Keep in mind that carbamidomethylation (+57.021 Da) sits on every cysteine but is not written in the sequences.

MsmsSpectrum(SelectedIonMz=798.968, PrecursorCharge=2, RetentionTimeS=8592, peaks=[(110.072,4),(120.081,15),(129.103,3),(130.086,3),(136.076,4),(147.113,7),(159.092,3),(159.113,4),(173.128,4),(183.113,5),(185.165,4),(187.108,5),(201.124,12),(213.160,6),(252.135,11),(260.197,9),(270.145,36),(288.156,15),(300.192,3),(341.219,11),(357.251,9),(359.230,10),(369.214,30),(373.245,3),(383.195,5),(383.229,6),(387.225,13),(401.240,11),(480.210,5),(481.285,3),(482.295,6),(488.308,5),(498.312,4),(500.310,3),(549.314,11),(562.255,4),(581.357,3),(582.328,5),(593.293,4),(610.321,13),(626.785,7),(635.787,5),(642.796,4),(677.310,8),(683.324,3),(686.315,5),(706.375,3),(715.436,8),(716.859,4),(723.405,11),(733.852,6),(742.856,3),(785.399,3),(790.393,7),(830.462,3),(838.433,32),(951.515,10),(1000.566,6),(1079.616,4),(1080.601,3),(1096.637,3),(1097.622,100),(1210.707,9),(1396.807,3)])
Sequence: VTSVIPGLN(deam)NIIDIK
Confidence: 95%
Not ruled out: -
Modifications: deamidation on N9
Formula: C72H125N17O23
Organism: Homo sapiens
Order not shown by the fragments: V1-T2, G7-L8, N10-I11, I12-D13
Ions assigned: 1097.622: y10, 270.145: b3-H2O, 369.214: b4-H2O, 288.156: b3, 387.225: b4, 610.321: int(PGLN(deam)NI), 201.124: b2, 341.219: int(NII), 549.314: y10^2+, 401.240: int(TSVI), 359.230: a4, 1210.707: y11, 260.197: y2, 715.436: y6, 147.113: y1, 213.160: int(VI), 482.295: b5-H2O, 1000.566: y9, 383.195: int(PGLN(deam)), 187.108: int(SV), 183.113: b2-H2O, 488.308: y4, 173.128: a2, 1079.616: y10-H2O, 159.113: int(SV-CO), 185.165: int(VI-CO), 500.310: b5, 1080.601: y10-NH3, 300.192: int(SVI), 129.103: y1-H2O, 830.462: y7, 130.086: y1-NH3, 1396.807: y13

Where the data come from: Sample organism: Homo sapiens. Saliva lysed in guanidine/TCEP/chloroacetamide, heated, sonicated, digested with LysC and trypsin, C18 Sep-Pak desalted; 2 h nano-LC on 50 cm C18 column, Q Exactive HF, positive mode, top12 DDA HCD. The protease used was trypsin. Fragmented using HCD.